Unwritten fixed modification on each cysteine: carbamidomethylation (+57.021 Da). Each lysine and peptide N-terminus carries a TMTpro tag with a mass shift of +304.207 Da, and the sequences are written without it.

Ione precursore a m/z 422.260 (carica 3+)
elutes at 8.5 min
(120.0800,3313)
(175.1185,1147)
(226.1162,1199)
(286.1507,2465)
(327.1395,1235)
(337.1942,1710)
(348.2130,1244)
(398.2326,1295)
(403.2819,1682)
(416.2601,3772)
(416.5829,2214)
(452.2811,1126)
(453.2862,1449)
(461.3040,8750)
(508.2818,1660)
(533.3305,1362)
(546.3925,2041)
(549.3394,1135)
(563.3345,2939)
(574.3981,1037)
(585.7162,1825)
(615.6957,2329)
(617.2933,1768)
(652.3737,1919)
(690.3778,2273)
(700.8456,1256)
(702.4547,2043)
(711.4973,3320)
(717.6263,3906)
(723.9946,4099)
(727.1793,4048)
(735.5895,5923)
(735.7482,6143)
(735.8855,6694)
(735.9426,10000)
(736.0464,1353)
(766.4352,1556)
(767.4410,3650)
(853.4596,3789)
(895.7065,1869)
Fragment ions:
| m/z | ion |
|---|---|
| 175.1185 | y1 +R |
| 416.2601 | y3 +LQ |
| 563.3345 | y4 +F |
| 461.3040 | b2 +VG |
| 574.3981 | b3 +L |
| 702.4547 | b4 +Q |
| 286.1507 | y2-NH3 |
| 546.3925 | a3 |
| 416.5829 | p-NH3+++ |
| 120.0800 | F immonium |
Assignment: VGLQFLQR (95%)
PTMs: only the fixed ones | Theoretical neutral mass: 1263.7624 Da | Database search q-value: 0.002 | Protein match: Sterol 26-hydroxylase, mitochondrial (CYP27A1, Q02318) | Location: 522-529 | Protein's organism: Homo sapiens

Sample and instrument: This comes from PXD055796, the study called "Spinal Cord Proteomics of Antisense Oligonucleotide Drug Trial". This one is from Homo sapiens. Sample details: run type: fraction series; material: spinal cord tissue; extract: high-pH reversed-phase peptide fraction; fraction: 24. The digesting enzyme was trypsin. The peptide ions were fragmented by HCD; the mass spectrometer was Orbitrap Astral.